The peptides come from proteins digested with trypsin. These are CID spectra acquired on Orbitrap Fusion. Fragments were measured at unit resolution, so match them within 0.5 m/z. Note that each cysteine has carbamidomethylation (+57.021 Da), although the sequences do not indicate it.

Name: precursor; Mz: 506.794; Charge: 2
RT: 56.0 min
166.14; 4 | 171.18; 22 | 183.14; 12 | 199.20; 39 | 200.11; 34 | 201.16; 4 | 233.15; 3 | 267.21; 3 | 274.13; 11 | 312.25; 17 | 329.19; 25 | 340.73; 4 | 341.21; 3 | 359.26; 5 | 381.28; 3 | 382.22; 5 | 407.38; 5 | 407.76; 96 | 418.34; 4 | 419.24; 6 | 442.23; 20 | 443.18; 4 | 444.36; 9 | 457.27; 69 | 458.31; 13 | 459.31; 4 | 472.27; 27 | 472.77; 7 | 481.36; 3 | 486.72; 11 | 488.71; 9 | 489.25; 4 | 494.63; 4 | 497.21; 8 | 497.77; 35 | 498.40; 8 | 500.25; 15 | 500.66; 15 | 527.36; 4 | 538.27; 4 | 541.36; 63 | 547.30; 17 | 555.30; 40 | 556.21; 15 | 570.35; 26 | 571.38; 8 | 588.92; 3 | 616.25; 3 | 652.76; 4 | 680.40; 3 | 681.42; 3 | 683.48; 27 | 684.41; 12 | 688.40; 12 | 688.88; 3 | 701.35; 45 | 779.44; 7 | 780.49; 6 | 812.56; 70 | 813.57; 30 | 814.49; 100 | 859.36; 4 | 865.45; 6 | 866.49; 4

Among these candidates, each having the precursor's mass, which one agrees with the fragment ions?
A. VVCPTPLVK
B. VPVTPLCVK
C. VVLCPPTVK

Option C: VVLCPPTVK. Per candidate, the matched b and y ions number 6 for A, 5 for B and 10 for C.

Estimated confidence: confident
Interpreted peaks:
a2+	171.18
b2+	199.20
b3+	312.25
y3-H2O+	329.19
y7++	407.76
y4+	444.36
y8++	457.27
b4+	472.27
p-H2O++	497.77
y5+	541.36
y6+	701.35
y7+	814.49
b8+	866.49